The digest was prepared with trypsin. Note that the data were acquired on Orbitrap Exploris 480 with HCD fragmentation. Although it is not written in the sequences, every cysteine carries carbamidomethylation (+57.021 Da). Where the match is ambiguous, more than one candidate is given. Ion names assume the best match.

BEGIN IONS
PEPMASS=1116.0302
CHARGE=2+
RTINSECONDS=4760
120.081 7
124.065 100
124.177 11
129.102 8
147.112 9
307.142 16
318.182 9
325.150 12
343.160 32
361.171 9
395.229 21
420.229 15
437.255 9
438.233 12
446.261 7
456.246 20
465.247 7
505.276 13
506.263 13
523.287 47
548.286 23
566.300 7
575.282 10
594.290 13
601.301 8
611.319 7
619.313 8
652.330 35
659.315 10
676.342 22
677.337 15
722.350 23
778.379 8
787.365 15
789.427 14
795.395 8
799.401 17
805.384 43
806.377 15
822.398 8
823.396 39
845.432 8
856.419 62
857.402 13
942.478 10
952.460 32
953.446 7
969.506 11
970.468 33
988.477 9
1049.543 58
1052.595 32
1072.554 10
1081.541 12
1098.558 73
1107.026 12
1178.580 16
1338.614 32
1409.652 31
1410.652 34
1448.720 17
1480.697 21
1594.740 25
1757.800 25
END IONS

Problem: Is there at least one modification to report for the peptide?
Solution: No, there is none to report.

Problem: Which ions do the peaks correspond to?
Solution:
1049.543  y8+
1410.652  y11+ M+1
1338.614  y10+
343.160  b4-H2O+
1409.652  y11+
1757.800  y14+
1594.740  y13+
548.286  y4+
676.342  y5+
1480.697  y12+
456.246  b5-H2O+
1178.580  y9+
307.142  y2+
420.229  y3+
789.427  y6+
1107.026  prec-H2O++
659.315  y5-NH3+
361.171  b4+
147.112  y1+
822.398  b8+
619.313  b6-H2O+
129.102  y1-H2O+

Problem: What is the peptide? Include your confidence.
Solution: GTTTIYNAACEPYLQQLCK, probability 0.99